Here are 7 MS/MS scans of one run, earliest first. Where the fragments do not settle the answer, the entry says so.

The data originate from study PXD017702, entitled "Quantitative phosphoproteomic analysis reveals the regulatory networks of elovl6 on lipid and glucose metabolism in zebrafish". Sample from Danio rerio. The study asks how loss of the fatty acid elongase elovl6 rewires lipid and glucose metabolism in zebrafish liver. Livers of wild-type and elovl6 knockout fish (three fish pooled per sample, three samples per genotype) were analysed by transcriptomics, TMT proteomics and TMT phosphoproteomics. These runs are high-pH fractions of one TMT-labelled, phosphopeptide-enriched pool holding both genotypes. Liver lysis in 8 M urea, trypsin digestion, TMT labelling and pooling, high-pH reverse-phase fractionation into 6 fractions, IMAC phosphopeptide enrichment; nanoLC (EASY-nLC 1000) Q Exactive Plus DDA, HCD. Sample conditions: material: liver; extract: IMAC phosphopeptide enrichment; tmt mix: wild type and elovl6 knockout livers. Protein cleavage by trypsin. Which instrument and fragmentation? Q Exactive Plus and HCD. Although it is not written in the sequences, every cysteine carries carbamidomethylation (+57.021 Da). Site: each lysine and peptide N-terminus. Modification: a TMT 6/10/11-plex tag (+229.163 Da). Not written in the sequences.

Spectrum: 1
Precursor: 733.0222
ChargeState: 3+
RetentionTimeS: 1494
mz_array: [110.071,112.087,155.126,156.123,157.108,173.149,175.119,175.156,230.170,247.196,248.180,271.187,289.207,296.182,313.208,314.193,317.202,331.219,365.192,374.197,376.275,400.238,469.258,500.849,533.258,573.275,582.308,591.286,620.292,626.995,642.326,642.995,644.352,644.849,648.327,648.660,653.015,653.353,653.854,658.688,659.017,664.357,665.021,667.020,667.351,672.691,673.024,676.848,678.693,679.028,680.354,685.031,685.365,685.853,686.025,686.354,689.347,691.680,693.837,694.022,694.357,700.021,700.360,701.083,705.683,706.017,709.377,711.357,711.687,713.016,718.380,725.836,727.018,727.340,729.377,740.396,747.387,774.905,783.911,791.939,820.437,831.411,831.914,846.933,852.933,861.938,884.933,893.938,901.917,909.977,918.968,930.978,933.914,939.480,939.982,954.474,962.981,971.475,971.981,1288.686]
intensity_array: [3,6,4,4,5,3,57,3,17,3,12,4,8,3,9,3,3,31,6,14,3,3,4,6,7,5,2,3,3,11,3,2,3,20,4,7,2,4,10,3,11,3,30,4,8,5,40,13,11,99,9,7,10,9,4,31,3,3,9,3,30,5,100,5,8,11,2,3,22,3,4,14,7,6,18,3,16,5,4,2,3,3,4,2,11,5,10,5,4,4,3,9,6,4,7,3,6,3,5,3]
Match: SM(ox)S(ph)SPKYDFPGDRR, probability 0.55 / SM(ox)SS(ph)PKYDFPGDRR, probability 0.25 / S(ph)M(ox)SSPKYDFPGDRR, probability 0.10
Protein: Pleckstrin homology domain-containing family A member 6 isoform X1 (plekha6, A0AC58GSS8)
Annotated peaks for the leading candidate: 112.087 is imm R-NH3; 157.108 is y1-H2O; 175.119 is y1; 230.170 is whole tag; 289.207 is a1; 313.208 is y2-H2O; 314.193 is y2-NH3; 317.202 is b1; 331.219 is y2; 365.192 is y6-H2O++; 374.197 is y6++; 400.238 is b2-CH4SO; 533.258 is b3-H3PO4; 582.308 is y5-H2O; 620.292 is b4-H3PO4; 676.848 is b8-H3PO4++; 700.360 is precursor-H3PO4+++; 711.687 is precursor-CH4SO+++; 725.836 is b8++; 727.018 is precursor-H2O+++; 727.340 is precursor-NH3+++; 729.377 is y6-H2O; 740.396 is y10++; 747.387 is y6; 774.905 is y11-H2O++; 783.911 is y11++; 884.933 is b12-H3PO4++; 933.914 is b12++; 962.981 is b13-H3PO4++

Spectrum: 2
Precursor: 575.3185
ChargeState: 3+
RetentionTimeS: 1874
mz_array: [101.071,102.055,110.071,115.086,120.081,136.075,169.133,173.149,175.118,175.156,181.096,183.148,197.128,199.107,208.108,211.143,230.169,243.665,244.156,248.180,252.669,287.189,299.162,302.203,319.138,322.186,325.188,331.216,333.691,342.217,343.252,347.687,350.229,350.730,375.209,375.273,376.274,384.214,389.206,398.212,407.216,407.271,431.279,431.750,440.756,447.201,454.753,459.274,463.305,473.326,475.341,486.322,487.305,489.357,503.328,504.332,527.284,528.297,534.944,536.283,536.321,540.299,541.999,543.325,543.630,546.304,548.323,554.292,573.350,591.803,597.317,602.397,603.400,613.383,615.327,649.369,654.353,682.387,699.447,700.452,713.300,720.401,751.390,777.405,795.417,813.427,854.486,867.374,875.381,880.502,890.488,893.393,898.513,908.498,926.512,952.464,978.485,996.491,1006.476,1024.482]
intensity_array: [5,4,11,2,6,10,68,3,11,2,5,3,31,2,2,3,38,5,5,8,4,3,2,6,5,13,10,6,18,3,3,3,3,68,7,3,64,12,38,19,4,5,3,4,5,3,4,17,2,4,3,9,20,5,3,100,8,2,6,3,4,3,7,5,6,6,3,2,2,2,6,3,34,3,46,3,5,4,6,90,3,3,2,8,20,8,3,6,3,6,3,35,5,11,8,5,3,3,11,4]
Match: TQSS(ph)PTLPVQK, probability 0.98
Calculated mass: 1722.9323 Da | Precursor mass error: +0.8 ppm | Explained intensity: 65% | Cleavages seen: 9 of 10
Annotated peaks: 101.071 is imm Q; 169.133 is internal PV-CO; 181.096 is internal PT-H2O; 183.148 is internal LP-CO; 197.128 is internal PV; 199.107 is internal PT; 211.143 is internal LP; 230.169 is whole tag; 244.156 is y2-NH3++; 252.669 is y2++; 302.203 is y3++; 325.188 is internal PVQ; 331.216 is b1; 342.217 is y4-NH3++; 350.730 is y4++; 376.274 is y1; 407.271 is y5++; 431.279 is a2; 459.274 is b2; 486.322 is y2-H2O; 487.305 is y2-NH3; 504.332 is y2; 528.297 is b3-H2O; 546.304 is b3; 603.400 is y3; 615.327 is b4-H3PO4; 700.452 is y4; 713.300 is b4; 813.427 is b6-H3PO4; 893.393 is b6-H2O; 926.512 is b7-H3PO4; 996.491 is a7; 1006.476 is b7-H2O; 1024.482 is b7

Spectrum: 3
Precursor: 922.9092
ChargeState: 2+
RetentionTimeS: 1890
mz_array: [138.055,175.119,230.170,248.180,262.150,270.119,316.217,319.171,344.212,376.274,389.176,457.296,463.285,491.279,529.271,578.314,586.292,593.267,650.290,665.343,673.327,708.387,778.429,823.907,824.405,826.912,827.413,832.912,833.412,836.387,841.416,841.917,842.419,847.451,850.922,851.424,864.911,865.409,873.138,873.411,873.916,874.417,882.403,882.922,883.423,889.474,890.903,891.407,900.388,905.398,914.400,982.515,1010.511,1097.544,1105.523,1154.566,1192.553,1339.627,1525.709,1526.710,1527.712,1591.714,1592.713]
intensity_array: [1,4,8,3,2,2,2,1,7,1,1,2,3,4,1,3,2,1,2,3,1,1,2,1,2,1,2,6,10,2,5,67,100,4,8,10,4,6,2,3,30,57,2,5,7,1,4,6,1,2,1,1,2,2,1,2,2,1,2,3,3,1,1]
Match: NFSSLS(ph)YSGPSM(ox)SR, probability 0.98
Calculated mass: 1843.8015 Da | Precursor mass error: +1.3 ppm | Explained intensity: 36% | Cleavages seen: 10 of 13 | Protein: Keratin, type II cytoskeletal 8 (krt8, Q6NWF6)
Annotated peaks: 175.119 is y1; 230.170 is whole tag; 262.150 is y2; 316.217 is a1; 344.212 is b1; 463.285 is a2; 491.279 is b2; 529.271 is y5-CH4SO; 578.314 is b3; 586.292 is y6-CH4SO; 593.267 is y5; 650.290 is y6; 665.343 is b4; 673.327 is y7-CH4SO; 778.429 is b5; 836.387 is y8-CH4SO; 847.451 is b6-H3PO4; 873.916 is precursor-H3PO4++; 874.417 is precursor-H3PO4++ iso1; 890.903 is precursor-CH4SO++; 891.407 is precursor-CH4SO++ iso1; 900.388 is y8; 914.400 is precursor-NH3++; 1010.511 is b7-H3PO4; 1097.544 is b8-H3PO4; 1154.566 is b9-H3PO4

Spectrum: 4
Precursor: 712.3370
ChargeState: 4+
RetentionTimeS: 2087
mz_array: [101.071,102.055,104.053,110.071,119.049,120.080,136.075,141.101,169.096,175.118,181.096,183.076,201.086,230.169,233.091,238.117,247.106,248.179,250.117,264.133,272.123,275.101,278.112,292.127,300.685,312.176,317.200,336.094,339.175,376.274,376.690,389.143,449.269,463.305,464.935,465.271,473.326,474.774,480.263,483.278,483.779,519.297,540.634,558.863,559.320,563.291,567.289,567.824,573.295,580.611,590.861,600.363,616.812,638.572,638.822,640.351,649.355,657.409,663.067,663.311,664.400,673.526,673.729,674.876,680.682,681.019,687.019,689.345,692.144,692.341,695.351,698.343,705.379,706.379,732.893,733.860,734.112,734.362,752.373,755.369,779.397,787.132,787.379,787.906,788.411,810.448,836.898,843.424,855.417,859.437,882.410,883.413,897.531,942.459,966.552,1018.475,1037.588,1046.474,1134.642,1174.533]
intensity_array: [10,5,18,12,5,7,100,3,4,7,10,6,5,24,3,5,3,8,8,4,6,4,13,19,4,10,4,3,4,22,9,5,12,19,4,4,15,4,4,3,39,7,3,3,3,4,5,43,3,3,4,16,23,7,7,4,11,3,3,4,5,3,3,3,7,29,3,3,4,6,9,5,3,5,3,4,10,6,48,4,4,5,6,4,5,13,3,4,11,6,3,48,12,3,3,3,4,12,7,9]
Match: SYSQGMYQYNYPAS(ph)PSLHSK, probability 0.99
Calculated mass: 2845.3188 Da | Precursor mass error: +0.0 ppm | Explained intensity: 67% | Cleavages seen: 15 of 19 | Protein: Pleckstrin homology domain-containing family A member 6 isoform X1 (plekha6, A0AC58GSS8)
Annotated peaks: 101.071 is imm Q; 104.053 is imm M; 110.071 is imm H; 136.075 is imm Y; 141.101 is internal PA-CO; 169.096 is internal PA; 230.169 is whole tag; 250.117 is internal YN-CO; 264.133 is internal YQ-CO; 278.112 is internal YN; 292.127 is internal YQ; 300.685 is y3++; 317.200 is b1; 336.094 is internal PAS(ph); 376.274 is y1; 449.269 is y6++; 463.305 is y2; 480.263 is b2; 483.779 is y7-H3PO4++; 519.297 is y8-H3PO4++; 567.289 is b3; 567.824 is y9-H3PO4++; 600.363 is y3; 616.812 is y9++; 649.355 is y10-H3PO4++; 689.345 is y10-H2O++; 695.351 is b4; 698.343 is y10++; 706.379 is y11-H3PO4++; 734.362 is b5-H2O; 752.373 is b5; 755.369 is y11++; 787.906 is y12-H3PO4++; 788.411 is y12-H3PO4++ iso1; 836.898 is y12++; 855.417 is a6; 883.413 is b6; 897.531 is y6; 966.552 is y7-H3PO4; 1018.475 is a7; 1037.588 is y8-H3PO4; 1046.474 is b7; 1134.642 is y9-H3PO4; 1174.533 is b8

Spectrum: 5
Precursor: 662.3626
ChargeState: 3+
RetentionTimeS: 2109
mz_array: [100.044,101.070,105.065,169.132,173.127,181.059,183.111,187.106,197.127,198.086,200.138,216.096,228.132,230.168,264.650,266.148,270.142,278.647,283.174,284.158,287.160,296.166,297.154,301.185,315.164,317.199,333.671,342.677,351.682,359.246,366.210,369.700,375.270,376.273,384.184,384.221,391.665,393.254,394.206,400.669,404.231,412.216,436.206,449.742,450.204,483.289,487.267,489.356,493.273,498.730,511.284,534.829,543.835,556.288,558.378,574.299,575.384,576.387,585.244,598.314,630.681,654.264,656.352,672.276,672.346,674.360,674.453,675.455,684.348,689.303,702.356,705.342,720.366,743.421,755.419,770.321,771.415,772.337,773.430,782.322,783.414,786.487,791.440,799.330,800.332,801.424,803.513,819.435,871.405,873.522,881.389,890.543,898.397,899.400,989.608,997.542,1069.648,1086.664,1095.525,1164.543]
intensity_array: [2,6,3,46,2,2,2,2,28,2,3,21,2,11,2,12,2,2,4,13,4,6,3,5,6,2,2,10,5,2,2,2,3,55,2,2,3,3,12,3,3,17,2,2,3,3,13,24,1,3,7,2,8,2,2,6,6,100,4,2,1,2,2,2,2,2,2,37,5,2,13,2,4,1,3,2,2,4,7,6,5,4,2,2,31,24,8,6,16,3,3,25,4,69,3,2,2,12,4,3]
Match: SST(ph)SQVPVSQVSIK, probability 0.75 / SS(ph)TSQVPVSQVSIK, probability 0.25
Protein: Keratin, type I cytoskeletal 18 (krt18, Q7ZTS4)
Annotated peaks for the leading candidate: 101.070 is imm Q; 169.132 is internal VP-CO; 187.106 is internal VS; 197.127 is internal VP; 198.086 is internal SQ-H2O; 200.138 is internal QV-CO; 216.096 is internal SQ; 228.132 is internal QV; 230.168 is whole tag; 266.148 is internal PVS-H2O; 284.158 is internal PVS; 297.154 is internal SQV-H2O; 315.164 is internal SQV; 317.199 is b1; 359.246 is y1-NH3; 376.273 is y1; 393.254 is y5-H2O++; 404.231 is b2; 412.216 is internal SQVP; 487.267 is b3-H3PO4; 489.356 is y2; 511.284 is internal PVSQV; 534.829 is y8-H2O++; 543.835 is y8++; 558.378 is y3-H2O; 574.299 is b4-H3PO4; 576.387 is y3; 585.244 is b3; 598.314 is internal PVSQVS; 654.264 is b4-H2O; 656.352 is precursor-H2O+++; 672.276 is b4; 675.455 is y4; 702.356 is b5-H3PO4; 772.337 is a5; 782.322 is b5-H2O; 786.487 is y5-NH3; 800.332 is b5; 801.424 is b6-H3PO4; 803.513 is y5; 871.405 is a6; 873.522 is y6-NH3; 881.389 is b6-H2O; 890.543 is y6; 899.400 is b6; 989.608 is y7; 997.542 is b8-H3PO4; 1086.664 is y8; 1095.525 is b8; 1164.543 is b9-H2O

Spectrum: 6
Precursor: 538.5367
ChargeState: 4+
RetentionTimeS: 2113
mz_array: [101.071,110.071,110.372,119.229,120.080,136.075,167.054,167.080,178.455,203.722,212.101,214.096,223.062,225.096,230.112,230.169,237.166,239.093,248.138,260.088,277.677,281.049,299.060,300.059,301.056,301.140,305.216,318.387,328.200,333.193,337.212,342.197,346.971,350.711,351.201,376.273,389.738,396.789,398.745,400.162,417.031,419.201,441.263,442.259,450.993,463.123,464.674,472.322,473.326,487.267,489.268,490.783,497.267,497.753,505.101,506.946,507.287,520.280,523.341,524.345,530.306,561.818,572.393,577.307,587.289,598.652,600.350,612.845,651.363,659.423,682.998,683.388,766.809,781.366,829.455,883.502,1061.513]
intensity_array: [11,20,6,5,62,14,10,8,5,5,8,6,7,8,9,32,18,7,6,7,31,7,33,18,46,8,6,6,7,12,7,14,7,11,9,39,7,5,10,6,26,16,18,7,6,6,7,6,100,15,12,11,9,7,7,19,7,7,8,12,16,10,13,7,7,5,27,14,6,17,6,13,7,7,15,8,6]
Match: TS(ph)SLTQFPPSHSVPK, probability 0.45 / TSS(ph)LTQFPPSHSVPK, probability 0.35 / T(ph)SSLTQFPPSHSVPK, probability 0.15
Protein: Ran-binding protein 3 (ranbp3b, Q6PCR4)
Annotated peaks for the leading candidate: 101.071 is imm Q; 110.071 is imm H; 120.080 is imm F; 230.169 is whole tag; 237.166 is y2++; 376.273 is y1; 389.738 is y5-H2O++; 398.745 is y5++; 419.201 is internal PPSH; 442.259 is y6++; 473.326 is y2; 487.267 is b3-H3PO4; 490.783 is y7++; 530.306 is y8-H2O++; 572.393 is y3; 600.350 is b4-H3PO4; 612.845 is y9++; 659.423 is y4; 781.366 is b5-H2O; 829.455 is b6-H3PO4

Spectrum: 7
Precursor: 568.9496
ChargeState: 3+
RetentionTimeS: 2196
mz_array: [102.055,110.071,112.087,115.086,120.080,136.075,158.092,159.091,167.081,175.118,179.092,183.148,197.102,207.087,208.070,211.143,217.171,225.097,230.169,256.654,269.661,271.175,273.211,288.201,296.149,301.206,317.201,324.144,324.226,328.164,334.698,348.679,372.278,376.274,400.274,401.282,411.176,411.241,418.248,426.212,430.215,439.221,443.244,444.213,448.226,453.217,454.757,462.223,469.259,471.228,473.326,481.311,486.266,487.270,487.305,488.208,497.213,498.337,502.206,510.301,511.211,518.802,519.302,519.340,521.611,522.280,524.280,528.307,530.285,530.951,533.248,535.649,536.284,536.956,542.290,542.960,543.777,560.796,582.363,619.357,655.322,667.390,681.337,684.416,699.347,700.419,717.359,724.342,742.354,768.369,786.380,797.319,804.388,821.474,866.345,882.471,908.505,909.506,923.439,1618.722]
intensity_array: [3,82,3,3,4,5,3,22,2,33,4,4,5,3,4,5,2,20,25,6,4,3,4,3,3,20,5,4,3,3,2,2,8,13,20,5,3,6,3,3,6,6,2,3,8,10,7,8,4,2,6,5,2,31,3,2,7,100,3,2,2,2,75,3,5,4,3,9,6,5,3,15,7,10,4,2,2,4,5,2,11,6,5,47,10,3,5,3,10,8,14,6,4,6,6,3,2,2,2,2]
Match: STS(ph)PDSHWPLLR, probability 0.98
Calculated mass: 1703.8235 Da | Precursor mass error: +2.0 ppm | Explained intensity: 58% | Cleavages seen: 10 of 11 | Protein: choline-phosphate cytidylyltransferase (pcyt1bb, A0A0R4IKK6)
Annotated peaks: 110.071 is imm H; 112.087 is imm R-NH3; 158.092 is y1-NH3; 159.091 is imm W; 175.118 is y1; 183.148 is internal PL-CO; 197.102 is internal SH-CO; 207.087 is internal SH-H2O; 211.143 is internal PL; 225.097 is internal SH; 230.169 is whole tag; 271.175 is y2-NH3; 288.201 is y2; 296.149 is internal HW-CO; 317.201 is b1; 324.144 is internal HW; 324.226 is internal PLL; 401.282 is y3; 411.176 is internal SHW; 411.241 is y6++; 418.248 is b2; 454.757 is y7++; 462.223 is b7-H3PO4++; 481.311 is y4-NH3; 487.270 is b3-H3PO4; 498.337 is y4; 502.206 is b7-H2O++; 510.301 is internal WPLL; 511.211 is b7++; 536.284 is precursor-H3PO4+++; 560.796 is y9++; 667.390 is y5-NH3; 684.416 is y5; 699.347 is b5-H3PO4; 786.380 is b6-H3PO4; 797.319 is b5; 821.474 is y6; 866.345 is b6-H2O; 908.505 is y7; 909.506 is y7 iso1; 923.439 is b7-H3PO4